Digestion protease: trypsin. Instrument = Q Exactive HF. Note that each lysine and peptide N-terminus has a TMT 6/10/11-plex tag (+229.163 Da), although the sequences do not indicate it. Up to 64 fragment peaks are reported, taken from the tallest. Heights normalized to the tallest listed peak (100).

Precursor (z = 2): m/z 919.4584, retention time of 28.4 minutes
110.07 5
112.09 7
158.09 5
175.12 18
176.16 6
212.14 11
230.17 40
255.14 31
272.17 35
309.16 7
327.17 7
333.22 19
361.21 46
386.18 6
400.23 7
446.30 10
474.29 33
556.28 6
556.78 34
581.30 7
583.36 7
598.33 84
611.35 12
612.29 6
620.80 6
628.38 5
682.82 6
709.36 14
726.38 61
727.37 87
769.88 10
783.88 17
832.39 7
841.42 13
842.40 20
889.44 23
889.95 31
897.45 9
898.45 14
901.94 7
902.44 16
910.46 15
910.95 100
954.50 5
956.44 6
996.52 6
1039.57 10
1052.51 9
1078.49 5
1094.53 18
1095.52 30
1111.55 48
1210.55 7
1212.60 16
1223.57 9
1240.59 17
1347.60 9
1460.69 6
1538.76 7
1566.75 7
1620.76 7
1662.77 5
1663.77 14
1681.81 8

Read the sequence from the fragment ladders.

A neutral mass of 1836.902 Da follows from the precursor at m/z 919.4584 with charge 2+.

Take water plus a proton (19.018) as the start and read the y series from the C-terminus:
y1 175.12: +156.10 = R
y2 272.17: +97.05 = P
y3 400.23: +128.06 = Q
y5 598.33: +198.10 = possibly P + T (order not shown)
y6 727.37: +129.04 = E
y7 842.40: +115.03 = D
From the final y ion to the whole peptide (MH+): 995.51 = a gap of unknown composition

The b series is read from the N-terminus and starts from a proton (1.007):
b1 361.21: +360.20 = M with the terminal +229.16
b2 474.29: +113.08 = L/I
b3 611.35: +137.06 = H
b4 726.38: +115.03 = D
b6 996.52: +270.14 = possibly N + R (order not shown)
b7 1111.55: +115.03 = D
b8 1240.59: +129.04 = E
b(n) 1566.75: +326.16 = a gap of unknown composition
From the end of the b ladder to the whole peptide (MH+, less water): 253.15 = possibly P + R (order not shown)

These steps get as far as MLHD(270.14 Da)DE(198.10 Da)QPR, leaving the gaps open. Any L could be I.

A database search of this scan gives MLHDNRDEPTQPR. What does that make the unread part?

270.14 = NR (calculated 270.144)
198.10 = PT (calculated 198.100)
The peptide's calculated mass is 1836.910 Da.

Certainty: 99%
Ion assignments: 910.95 precursor-17^2 | 727.37 y6 | 598.33 y5 | 726.38 b4 | 1111.55 b7 | 361.21 b1 | 230.17 whole tag | 272.17 y2 | 556.78 y9^2 | 474.29 b2 | 255.14 y2-17 | 1095.52 y9-17 | 842.40 y7 | 333.22 a1 | 1094.53 b7-17 | 175.12 y1 | 1240.59 b8 | 783.88 b11^2 | 1212.60 a8 | 910.46 precursor-18^2 | 709.36 y6-18 | 611.35 b3 | 446.30 a2 | 1347.60 y11-17 | 1223.57 b8-17 | 400.23 y3 | 1538.76 a11 | 583.36 a3 | 309.16 internal PTQ-18 | 1566.75 b11 | 327.17 internal PTQ | 1210.55 y10-17 | 581.30 y5-17 | 112.09 R-17 immonium | 556.28 b7^2 | 996.52 b6 | 682.82 y11^2 | 386.18 internal DNR | 620.80 b8^2 | 612.29 b8-17^2 | 1460.69 y12-17 | 110.07 H immonium | 158.09 y1-17